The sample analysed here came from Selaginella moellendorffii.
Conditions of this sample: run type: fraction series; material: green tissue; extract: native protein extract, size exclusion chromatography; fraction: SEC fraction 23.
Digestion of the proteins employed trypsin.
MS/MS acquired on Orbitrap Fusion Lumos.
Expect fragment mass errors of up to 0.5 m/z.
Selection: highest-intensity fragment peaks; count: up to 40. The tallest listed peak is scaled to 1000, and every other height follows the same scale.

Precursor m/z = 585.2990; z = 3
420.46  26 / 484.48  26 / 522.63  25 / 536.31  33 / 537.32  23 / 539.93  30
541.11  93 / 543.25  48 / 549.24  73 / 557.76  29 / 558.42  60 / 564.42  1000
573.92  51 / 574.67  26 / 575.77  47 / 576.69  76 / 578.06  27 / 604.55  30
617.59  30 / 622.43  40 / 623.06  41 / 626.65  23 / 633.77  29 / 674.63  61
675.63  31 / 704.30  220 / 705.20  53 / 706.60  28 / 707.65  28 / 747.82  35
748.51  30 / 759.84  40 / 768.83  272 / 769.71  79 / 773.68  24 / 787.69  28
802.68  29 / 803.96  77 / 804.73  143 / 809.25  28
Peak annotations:
y11²⁺	704.30
y12²⁺	768.83
b13²⁺	804.73
Sequence: M[Oxidation]AEYAEQLWDLLKK
Confidence in the match: 99%
Share of listed intensity explained: 21%
Bonds covered: 3 of 13
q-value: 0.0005